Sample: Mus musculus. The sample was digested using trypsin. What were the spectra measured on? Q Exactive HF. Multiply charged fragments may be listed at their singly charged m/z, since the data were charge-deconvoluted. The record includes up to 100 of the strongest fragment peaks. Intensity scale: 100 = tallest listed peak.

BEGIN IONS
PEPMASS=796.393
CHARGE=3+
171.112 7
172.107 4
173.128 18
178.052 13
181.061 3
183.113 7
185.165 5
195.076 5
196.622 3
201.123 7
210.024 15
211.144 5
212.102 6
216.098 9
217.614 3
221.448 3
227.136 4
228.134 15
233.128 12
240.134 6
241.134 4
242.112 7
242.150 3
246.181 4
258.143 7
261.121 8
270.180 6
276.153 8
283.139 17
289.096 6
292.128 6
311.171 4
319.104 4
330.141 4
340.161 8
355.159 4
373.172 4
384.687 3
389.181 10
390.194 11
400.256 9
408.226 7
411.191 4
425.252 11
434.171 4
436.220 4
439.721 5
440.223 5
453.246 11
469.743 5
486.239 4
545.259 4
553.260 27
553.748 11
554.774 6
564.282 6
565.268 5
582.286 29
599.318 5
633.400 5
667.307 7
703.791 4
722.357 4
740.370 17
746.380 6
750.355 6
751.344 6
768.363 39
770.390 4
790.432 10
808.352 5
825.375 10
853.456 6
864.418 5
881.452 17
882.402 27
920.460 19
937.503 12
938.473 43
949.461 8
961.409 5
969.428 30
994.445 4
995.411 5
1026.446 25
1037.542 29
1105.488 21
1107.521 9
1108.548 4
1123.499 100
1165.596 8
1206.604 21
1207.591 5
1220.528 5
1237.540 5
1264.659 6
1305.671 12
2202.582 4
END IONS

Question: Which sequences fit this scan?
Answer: PGQGLEWIGVINPGSGGTNYNEK
Estimated probability: 95%

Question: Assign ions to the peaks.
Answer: 171.112 GL internal | 212.102 NP internal | 216.098 TN internal | 228.134 IN internal | 242.112 PGS internal | 258.143 y2-H2O | 270.180 IGV internal | 276.153 y2 | 283.139 b3 | 330.141 GGTN internal | 340.161 b4 | 373.172 y3-NH3 | 390.194 y3 | 425.252 a5 | 436.220 b5-NH3 | 453.246 b5 | 553.260 y4 | 553.748 y11-NH3^2 | 564.282 b6-H2O | 565.268 b6-NH3 | 582.286 b6 | 667.307 y5 | 740.370 a7 | 750.355 b7-H2O | 751.344 b7-NH3 | 768.363 b7 | 808.352 y7-NH3 | 825.375 y7 | 853.456 a8 | 864.418 b8-NH3 | 881.452 b8 | 882.402 y8 | 920.460 b9-H2O | 938.473 b9 | 969.428 y9 | 1026.446 y10 | 1037.542 b10 | 1105.488 y11-H2O | 1108.548 y21-NH3^2 | 1123.499 y11 | 1220.528 y12-NH3 | 1237.540 y12 | 1264.659 b12

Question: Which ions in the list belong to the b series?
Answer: b3, b4, b5, b6, b7, b8, b9, b10 and b12.